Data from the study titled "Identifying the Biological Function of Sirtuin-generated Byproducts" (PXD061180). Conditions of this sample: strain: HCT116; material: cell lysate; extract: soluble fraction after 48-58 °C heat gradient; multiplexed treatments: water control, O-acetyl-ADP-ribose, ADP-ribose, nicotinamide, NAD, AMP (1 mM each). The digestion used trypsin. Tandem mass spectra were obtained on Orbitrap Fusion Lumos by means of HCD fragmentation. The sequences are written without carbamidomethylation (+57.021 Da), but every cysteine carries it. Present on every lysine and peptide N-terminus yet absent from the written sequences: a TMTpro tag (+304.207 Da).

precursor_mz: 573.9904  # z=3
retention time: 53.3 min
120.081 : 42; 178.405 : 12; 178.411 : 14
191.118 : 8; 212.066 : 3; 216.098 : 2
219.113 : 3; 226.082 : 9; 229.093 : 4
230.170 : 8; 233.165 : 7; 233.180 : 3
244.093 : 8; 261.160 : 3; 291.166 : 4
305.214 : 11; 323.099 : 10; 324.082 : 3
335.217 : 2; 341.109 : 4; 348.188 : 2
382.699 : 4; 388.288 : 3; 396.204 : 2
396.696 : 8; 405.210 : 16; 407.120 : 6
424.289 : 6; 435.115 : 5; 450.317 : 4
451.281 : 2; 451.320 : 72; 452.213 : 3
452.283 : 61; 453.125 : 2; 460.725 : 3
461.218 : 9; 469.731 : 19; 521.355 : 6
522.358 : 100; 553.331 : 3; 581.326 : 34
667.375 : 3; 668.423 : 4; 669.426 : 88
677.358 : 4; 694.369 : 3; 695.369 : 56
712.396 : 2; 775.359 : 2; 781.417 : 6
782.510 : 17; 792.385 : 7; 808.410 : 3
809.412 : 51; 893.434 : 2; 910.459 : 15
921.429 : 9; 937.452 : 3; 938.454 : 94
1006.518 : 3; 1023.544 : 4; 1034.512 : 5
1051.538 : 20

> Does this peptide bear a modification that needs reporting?
No, nothing to report.

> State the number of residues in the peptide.
Residues: 9.

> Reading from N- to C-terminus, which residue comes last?
Residue: lysine (K).

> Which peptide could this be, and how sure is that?
FENNELFAK
Posterior probability: 99%

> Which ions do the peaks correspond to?
| m/z | ion |
|---|---|
| 451.320 | y1 |
| 522.358 | y2 |
| 669.426 | y3 |
| 335.217 | y3++ |
| 782.510 | y4 |
| 452.283 | b1 |
| 581.326 | b2 |
| 695.369 | b3 |
| 809.412 | b4 |
| 938.454 | b5 |
| 1051.538 | b6 |
| 677.358 | b3-H2O |
| 792.385 | b4-NH3 |
| 921.429 | b5-NH3 |
| 1034.512 | b6-NH3 |
| 424.289 | a1 |
| 553.331 | a2 |
| 667.375 | a3 |
| 781.417 | a4 |
| 910.459 | a5 |
| 1023.544 | a6 |
| 191.118 | internal FA-CO |
| 216.098 | internal EN-CO |
| 219.113 | internal FA |
| 226.082 | internal EN-H2O |
| 229.093 | internal NN |
| 233.165 | internal LF-CO |
| 244.093 | internal EN |
| 261.160 | internal LF |
| 120.081 | imm F |
| 305.214 | tag ion |

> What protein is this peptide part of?
Protein diaphanous homolog 1 (DIAPH1, O60610), residues 806 to 814.

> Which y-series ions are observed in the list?
y1, y2, y3 and y4.

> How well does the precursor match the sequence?
From the calculated m/z, 573.9902, an error of +0.3 ppm follows.